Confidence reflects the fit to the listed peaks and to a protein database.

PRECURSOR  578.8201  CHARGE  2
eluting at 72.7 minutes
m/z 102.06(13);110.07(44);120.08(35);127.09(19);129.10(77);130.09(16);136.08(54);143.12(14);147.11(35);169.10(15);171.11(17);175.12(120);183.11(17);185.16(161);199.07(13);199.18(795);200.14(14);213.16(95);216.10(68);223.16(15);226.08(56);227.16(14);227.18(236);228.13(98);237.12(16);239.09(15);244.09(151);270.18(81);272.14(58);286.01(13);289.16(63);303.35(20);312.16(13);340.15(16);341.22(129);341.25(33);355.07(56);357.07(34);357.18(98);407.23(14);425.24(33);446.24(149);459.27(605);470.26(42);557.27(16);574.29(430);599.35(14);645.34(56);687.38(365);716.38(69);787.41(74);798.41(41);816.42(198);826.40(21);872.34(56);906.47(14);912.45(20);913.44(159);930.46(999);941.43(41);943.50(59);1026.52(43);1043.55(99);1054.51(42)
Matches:
- IINEIDGINR	99%
Mods: none
Chemical formula: C49H85N15O17
Theoretical neutral mass: 1155.6248 Da
Mass error: +0.7 ppm
Matched intensity: 76%
Bonds covered: 8 of 9
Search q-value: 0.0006
Residues the ladder does not order: G7-I8
Ion assignments:
  102.06 imm(E)
  143.12 internal GI-CO
  171.11 internal GI
  175.12 y1
  199.18 a2
  200.14 internal IN-CO
  216.10 internal NE-CO
  226.08 internal NE-H2O
  227.18 b2
  228.13 internal IN
  244.09 internal NE
  272.14 y2-NH3
  289.16 y2
  341.22 b3
  357.18 internal INE
  459.27 y4
  470.26 b4
  557.27 y5-NH3
  574.29 y5
  687.38 y6
  798.41 y7-H2O
  816.42 y7
  912.45 y8-H2O
  913.44 y8-NH3
  930.46 y8
  1026.52 y9-NH3
  1043.55 y9

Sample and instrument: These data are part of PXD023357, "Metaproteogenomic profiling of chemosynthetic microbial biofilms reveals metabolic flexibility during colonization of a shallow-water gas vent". Sample details: organism: microbial mat metagenome (Epsilon- and Gammaproteobacteria); material: filamentous microbial biofilm; setting: shallow-water marine gas vent, about 3 m depth; extract: total protein, Laemmli buffer and urea, in-gel trypsin digest; method: label-free nanoLC-MS/MS, C18, Q Exactive HF, data-dependent acquisition. Protease for the digest: trypsin.